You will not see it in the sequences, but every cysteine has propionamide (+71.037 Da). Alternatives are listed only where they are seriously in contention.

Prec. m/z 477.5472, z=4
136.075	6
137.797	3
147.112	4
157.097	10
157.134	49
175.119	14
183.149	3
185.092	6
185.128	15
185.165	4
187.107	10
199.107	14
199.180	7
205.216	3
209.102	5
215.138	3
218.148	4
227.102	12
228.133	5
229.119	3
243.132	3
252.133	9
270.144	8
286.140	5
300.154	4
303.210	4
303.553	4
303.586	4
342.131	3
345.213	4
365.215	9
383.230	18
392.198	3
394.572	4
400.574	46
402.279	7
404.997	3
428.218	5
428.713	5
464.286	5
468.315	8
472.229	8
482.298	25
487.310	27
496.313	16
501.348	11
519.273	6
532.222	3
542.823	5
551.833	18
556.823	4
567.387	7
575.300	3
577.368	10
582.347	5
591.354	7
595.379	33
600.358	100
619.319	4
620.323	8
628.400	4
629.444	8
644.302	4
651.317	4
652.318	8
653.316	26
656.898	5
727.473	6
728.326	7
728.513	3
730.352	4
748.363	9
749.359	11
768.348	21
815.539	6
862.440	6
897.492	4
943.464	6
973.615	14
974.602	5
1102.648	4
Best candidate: IPATIVLPEGTSVKVVKR
Certainty: 99%
Alternative assignments: n/a
Mods: none
Formula: C87H155N23O24
Share of listed intensity explained: 58%
Cleavages seen: 13 of 17
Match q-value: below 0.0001
Protein: L-serine deaminase (SDSL, A5PKH5)
Location: 88-105
Taxon: Bos taurus
Neutral mass: 1906.160 Da
Matched peaks: 175.119 -> y1 | 303.210 -> y2 | 402.279 -> y3 | 501.348 -> y4 | 629.444 -> y5 | 728.513 -> y6 | 815.539 -> y7 | 973.615 -> y9 | 487.310 -> y9^2+ | 1102.648 -> y10 | 551.833 -> y10^2+ | 600.358 -> y11^2+ | 400.574 -> y11^3+ | 656.898 -> y12^2+ | 383.230 -> b4 | 496.313 -> b5 | 595.379 -> b6 | 542.823 -> y10-H2O^2+ | 591.354 -> y11-H2O^2+ | 365.215 -> b4-H2O | 577.368 -> b6-H2O | 183.149 -> a2 | 468.315 -> a5 | 567.387 -> a6 | 187.107 -> int. SV | 199.107 -> int. PE-CO | 215.138 -> int. TI | 227.102 -> int. PE | 252.133 -> int. PAT-H2O | 270.144 -> int. PAT | 482.298 -> int. PATIV

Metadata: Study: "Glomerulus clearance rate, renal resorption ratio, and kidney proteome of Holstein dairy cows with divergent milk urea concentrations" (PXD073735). The specimen is from Bos taurus. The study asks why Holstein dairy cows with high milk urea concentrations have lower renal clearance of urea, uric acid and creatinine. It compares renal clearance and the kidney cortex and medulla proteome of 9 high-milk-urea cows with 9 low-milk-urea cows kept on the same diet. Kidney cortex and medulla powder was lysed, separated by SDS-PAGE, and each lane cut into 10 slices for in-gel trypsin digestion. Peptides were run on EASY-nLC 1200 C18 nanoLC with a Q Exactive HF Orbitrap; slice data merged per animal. Recorded for this sample: strain: German Holstein; material: kidney cortex and medulla; medium: total mixed ration, 15% crude protein. Proteolysis: trypsin. The data come from Q Exactive HF.